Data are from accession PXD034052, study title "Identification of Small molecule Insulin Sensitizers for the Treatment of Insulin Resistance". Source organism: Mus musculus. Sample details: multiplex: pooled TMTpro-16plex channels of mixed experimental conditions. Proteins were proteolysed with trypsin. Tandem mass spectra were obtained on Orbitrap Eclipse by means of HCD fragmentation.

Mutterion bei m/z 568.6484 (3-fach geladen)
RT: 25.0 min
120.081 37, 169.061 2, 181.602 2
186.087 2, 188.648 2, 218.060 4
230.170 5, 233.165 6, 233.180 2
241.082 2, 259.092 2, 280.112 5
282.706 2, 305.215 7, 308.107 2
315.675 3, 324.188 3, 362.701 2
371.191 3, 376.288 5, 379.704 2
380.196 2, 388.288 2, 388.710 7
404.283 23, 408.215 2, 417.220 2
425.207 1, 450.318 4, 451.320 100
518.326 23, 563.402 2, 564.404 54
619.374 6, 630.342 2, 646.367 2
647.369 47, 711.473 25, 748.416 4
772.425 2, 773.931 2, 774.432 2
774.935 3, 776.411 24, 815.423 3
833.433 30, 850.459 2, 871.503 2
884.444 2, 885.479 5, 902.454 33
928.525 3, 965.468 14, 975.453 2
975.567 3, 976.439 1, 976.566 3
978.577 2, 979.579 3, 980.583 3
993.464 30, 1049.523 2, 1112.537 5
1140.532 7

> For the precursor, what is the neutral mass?
Subtract 1.00728 from the m/z and multiply the result by 3: 1702.923 Da.

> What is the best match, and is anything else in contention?
1. [+304.2071]-VNEEGC[+57.0215]FIK[+304.2071] | confident

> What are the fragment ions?
imm(F) (120.081), int. GC[+57.0215] (218.060), int. EE-H2O (241.082), int. EE (259.092), int. C[+57.0215]F-CO (280.112), y2++ (282.706), whole tag (305.215), int. C[+57.0215]F (308.107), a1 (376.288), b1 (404.283), y1 (451.320), b2 (518.326), y2 (564.404), a3 (619.374), b3-NH3 (630.342), b3 (647.369), y3 (711.473), a4 (748.416), b4 (776.411), b5-H2O (815.423), b5 (833.433), y4 (871.503), y5 (928.525), a6 (965.468), b6-H2O (975.453), b6-NH3 (976.439), b6 (993.464), a7 (1112.537), b7 (1140.532)

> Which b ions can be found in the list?
b1, b2, b3, b4, b5, b6 and b7.

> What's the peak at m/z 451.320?
m/z 451.320 is identified as y1, representing the last residue (K), charge 1+.